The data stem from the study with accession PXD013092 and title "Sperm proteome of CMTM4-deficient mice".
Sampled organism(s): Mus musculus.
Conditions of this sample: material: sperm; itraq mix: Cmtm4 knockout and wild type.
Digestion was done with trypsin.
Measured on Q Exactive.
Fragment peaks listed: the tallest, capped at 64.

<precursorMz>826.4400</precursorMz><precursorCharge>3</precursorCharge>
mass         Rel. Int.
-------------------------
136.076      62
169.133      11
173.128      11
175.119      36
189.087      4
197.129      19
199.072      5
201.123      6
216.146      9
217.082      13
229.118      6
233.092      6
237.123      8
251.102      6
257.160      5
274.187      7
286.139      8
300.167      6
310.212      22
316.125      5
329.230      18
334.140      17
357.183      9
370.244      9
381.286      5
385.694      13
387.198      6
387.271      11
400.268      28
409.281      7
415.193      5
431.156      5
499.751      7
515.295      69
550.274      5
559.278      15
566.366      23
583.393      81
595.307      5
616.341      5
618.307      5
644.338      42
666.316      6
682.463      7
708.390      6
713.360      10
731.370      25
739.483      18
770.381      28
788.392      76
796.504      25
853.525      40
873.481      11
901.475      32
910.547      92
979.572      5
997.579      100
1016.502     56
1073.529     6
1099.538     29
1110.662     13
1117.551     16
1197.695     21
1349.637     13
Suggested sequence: (itraq4)-ALADESGLDTYSLSGGGGVPVLVR (very strong, 99%)
Modified residues: an iTRAQ 4-plex tag on the N-terminus; Calculated mass: 2476.2931 Da; Matched intensity: 90%; Source protein: Alpha-N-acetylglucosaminidase (Naglu, O88325); Residues: 53-76; Neutral mass: 2476.298 Da
Peaks accounted for: {"136.076": "imm(Y)", "169.133": "int. VP-CO", "173.128": "int. SL-CO", "175.119": "y1", "189.087": "int. ES-CO", "197.129": "int. VP", "199.072": "int. ES-H2O", "201.123": "int. SL", "216.146": "b1", "217.082": "int. ES", "229.118": "int. LD", "233.092": "int. YS-H2O", "251.102": "int. YS", "257.160": "y2-NH3", "274.187": "y2", "286.139": "int. GLD", "310.212": "int. PVL", "329.230": "b2", "370.244": "y7²⁺", "387.271": "y3", "400.268": "b3", "409.281": "int. VPVL", "515.295": "b4", "566.366": "y5-NH3", "583.393": "y5", "616.341": "a5", "644.338": "b5", "682.463": "y6", "713.360": "b6-H2O", "731.370": "b6", "739.483": "y7", "770.381": "b7-H2O", "788.392": "b7", "796.504": "y8", "853.525": "y9", "873.481": "a8", "901.475": "b8", "910.547": "y10", "979.572": "y11-H2O", "997.579": "y11", "1016.502": "b9", "1099.538": "b10-H2O", "1110.662": "y12", "1117.551": "b10", "1197.695": "y13", "1349.637": "b12-H2O"}